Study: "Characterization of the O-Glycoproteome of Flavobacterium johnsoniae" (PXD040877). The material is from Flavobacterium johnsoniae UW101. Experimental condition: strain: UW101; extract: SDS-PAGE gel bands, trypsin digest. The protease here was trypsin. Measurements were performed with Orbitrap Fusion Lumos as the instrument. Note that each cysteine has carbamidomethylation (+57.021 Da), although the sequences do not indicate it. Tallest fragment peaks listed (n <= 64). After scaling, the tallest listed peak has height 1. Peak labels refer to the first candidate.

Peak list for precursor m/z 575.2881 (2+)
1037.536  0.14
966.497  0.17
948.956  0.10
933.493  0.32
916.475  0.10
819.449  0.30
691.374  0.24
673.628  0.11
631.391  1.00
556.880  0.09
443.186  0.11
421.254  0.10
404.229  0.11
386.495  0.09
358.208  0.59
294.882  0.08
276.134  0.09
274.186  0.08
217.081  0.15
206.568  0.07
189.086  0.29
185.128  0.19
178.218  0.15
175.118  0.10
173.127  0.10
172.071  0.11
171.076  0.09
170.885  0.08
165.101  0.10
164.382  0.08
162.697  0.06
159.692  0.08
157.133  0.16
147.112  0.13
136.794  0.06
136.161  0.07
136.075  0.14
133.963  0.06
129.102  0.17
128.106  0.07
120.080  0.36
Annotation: 175.118 y1 +R; 274.186 y2 +V; 421.254 y3 +F; 631.391 y5 +PI; 819.449 y7 +GM; 933.493 y8 +N; 217.081 b2 +SE; 404.229 y3-NH3; 916.475 y8-NH3; 189.086 a2; 172.071 int. NG; 120.080 immonium F
Match: SENGMPIFVR
Posterior probability: 99%
Elemental formula: C50H80N14O15S
Error: -2.8 ppm
Intensity explained: 45%
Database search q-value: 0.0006
Source protein: Heavy metal efflux pump, CzcA family (Fjoh_4482, A5FBD3)
Observed mass: 1148.562 Da
Order taken from the database: S1-E2, G4-M5, P6-I7
Apparently also in the isolation window: IAFQGLYPNK (2+), giving 147.112 y1; 185.128 b2; 358.208 y3; 691.374 y6; 966.497 y8; 1037.536 y9